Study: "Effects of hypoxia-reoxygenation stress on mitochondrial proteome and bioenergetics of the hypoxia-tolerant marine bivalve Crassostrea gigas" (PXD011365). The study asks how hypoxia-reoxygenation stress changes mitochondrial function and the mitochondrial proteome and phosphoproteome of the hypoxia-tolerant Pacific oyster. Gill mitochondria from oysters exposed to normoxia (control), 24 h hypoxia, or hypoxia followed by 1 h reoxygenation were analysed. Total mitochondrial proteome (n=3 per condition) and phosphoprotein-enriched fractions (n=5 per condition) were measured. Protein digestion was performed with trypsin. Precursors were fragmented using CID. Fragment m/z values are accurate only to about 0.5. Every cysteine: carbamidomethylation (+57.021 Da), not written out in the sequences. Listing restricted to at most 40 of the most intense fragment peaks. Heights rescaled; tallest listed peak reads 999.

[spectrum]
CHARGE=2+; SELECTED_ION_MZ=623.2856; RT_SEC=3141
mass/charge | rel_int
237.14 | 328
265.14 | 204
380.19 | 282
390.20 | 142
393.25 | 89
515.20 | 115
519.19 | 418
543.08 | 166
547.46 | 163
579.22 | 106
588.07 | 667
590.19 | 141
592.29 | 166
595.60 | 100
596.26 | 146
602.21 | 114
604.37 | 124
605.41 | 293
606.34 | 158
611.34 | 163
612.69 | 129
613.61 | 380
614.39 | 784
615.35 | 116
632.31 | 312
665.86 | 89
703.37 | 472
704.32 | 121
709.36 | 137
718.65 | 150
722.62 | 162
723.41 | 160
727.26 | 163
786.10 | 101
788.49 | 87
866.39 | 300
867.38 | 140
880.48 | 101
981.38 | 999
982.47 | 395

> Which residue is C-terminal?
Residue: lysine (K).

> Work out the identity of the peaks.
y3+ +NEK 390.20 | y4+ +E 519.19 | y5+ +I 632.31 | y6+ +A 703.37 | y7+ +Y 866.39 | y8+ +D 981.38 | b2+ +TY 265.14 | b3+ +D 380.19 | b4+ +Y 543.08 | b6+ +AI 727.26 | b5-H2O+ 596.26 | b6-H2O+ 709.36 | a2+ 237.14 | a4+ 515.20 | precursor-H2O++ 614.39 | y6+ M+1 704.32 | y7+ M+1 867.38 | y8+ M+1 982.47

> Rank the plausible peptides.
TYDYAIENEK
Posterior probability: 99%
Next best: -